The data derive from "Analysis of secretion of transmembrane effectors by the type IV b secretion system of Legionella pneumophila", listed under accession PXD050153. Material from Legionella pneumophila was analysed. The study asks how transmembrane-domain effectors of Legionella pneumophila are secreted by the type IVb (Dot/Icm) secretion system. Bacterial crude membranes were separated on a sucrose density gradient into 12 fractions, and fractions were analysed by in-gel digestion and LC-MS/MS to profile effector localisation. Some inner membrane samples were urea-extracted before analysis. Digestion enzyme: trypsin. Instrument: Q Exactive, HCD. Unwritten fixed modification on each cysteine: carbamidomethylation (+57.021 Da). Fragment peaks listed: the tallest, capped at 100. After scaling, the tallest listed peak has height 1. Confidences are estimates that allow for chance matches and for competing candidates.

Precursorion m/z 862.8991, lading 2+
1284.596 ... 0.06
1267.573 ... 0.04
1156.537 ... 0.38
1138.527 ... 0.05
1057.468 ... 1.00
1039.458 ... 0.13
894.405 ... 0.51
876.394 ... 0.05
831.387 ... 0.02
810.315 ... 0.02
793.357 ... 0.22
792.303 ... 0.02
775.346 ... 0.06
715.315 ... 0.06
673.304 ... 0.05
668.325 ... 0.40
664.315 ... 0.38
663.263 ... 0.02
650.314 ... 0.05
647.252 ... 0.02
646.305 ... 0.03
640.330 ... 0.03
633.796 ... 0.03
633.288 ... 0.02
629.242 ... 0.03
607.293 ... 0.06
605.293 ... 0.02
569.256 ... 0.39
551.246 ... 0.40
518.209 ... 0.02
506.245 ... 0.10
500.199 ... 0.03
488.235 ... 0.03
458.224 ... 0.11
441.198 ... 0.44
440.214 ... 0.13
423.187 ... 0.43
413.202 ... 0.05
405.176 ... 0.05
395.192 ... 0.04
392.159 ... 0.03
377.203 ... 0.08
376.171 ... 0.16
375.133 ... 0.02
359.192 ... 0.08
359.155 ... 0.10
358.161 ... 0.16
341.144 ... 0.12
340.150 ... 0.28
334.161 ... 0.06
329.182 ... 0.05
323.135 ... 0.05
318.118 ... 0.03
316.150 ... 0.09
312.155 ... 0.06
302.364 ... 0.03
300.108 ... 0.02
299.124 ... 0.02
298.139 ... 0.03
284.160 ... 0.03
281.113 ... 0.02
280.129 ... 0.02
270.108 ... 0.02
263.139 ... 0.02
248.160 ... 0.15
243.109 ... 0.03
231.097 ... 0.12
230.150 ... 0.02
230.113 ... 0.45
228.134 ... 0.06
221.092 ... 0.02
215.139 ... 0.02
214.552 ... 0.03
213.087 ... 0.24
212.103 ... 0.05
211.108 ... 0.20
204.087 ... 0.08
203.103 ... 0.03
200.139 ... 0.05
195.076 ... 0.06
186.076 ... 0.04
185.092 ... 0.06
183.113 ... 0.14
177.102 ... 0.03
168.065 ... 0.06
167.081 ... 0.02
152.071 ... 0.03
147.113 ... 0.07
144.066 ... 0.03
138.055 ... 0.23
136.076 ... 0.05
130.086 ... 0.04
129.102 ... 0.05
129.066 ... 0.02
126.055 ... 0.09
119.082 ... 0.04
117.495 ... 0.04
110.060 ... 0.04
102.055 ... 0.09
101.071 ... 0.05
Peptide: [Gln->pyro-Glu]-QVETQVYTEGTEETK, 99%
Bonds covered: 13 of 14
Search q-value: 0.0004
Order taken from the database: Q1-V2
Fragment annotation:
147.11,y1
248.16,y2
377.20,y3
506.25,y4
607.29,y5
664.32,y6
793.36,y7
894.41,y8
1057.47,y9
1156.54,y10
1284.60,y11
211.11,b2
340.15,b3
441.20,b4
569.26,b5
668.33,b6
831.39,b7
129.10,y1-H2O
130.09,y1-NH3
230.15,y2-H2O
359.19,y3-H2O
488.24,y4-H2O
646.31,y6-H2O
775.35,y7-H2O
876.39,y8-H2O
1039.46,y9-H2O
1138.53,y10-H2O
1267.57,y11-NH3
633.80,y11-H2O 2+
423.19,b4-H2O
551.25,b5-H2O
650.31,b6-H2O
183.11,a2
312.16,a3
413.20,a4
640.33,a6
200.14,internal-QV-CO
203.10,internal-ET-CO
212.10,internal-TQ-H2O
213.09,internal-ET-H2O
228.13,internal-QV
230.11,internal-TQ
231.10,internal-ET
263.14,internal-VY
329.18,internal-TQV
341.14,internal-ETQ-H2O
359.16,internal-ETQ
458.22,internal-VETQ
101.07,imm Q
102.06,imm E
136.08,imm Y